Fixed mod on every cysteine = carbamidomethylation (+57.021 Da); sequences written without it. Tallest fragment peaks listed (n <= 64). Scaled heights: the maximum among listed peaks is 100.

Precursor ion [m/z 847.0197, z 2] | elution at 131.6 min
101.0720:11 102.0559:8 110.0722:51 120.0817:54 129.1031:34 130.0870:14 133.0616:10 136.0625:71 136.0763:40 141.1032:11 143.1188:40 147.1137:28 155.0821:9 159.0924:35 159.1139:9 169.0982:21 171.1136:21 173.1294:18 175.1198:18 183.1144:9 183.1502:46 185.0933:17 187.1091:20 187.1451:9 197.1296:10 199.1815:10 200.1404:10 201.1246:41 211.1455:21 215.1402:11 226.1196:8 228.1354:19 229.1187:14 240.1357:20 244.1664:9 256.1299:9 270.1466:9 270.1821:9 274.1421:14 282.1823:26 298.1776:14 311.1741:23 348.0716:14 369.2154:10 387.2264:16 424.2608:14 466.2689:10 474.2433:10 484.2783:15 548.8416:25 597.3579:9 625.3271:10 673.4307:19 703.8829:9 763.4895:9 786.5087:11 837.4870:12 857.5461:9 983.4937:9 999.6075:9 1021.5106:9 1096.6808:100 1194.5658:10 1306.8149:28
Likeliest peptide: LSVSPIPAAALGGSLVLK
Confidence: 99%
Molecular formula: C78H137N19O22
Calculated mass: 1692.0186 Da
Precursor error: +3.7 ppm
Explained intensity: 42%
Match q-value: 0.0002
Measured neutral mass: 1692.025 Da
Order not shown by the fragments: L1-S2, V3-S4, G12-L17
Fragment ions:
ion	m/z
y_1+	147.1137
y_7+	673.4307
y_8+	786.5087
y_9+	857.5461
y_11+	999.6075
y_12+	1096.6808
y_12++	548.8416
y_14+	1306.8149
b_2+	201.1246
b_4+	387.2264
b_5+	484.2783
b_6+	597.3579
y_1-H2O+	129.1031
y_1-NH3+	130.0870
b_2-H2O+	183.1144
b_3-H2O+	282.1823
b_4-H2O+	369.2154
b_5-H2O+	466.2689
a_2+	173.1294
internal LGG	228.1354
internal PAA	240.1357
internal SVS-H2O	256.1299
internal SVS	274.1421
internal SPI	298.1776
internal PAAA	311.1741

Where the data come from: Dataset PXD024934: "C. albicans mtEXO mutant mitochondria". This one is from Candida albicans. The peptides come from proteins digested with trypsin. Instrument and fragmentation method: LTQ Orbitrap Elite, HCD.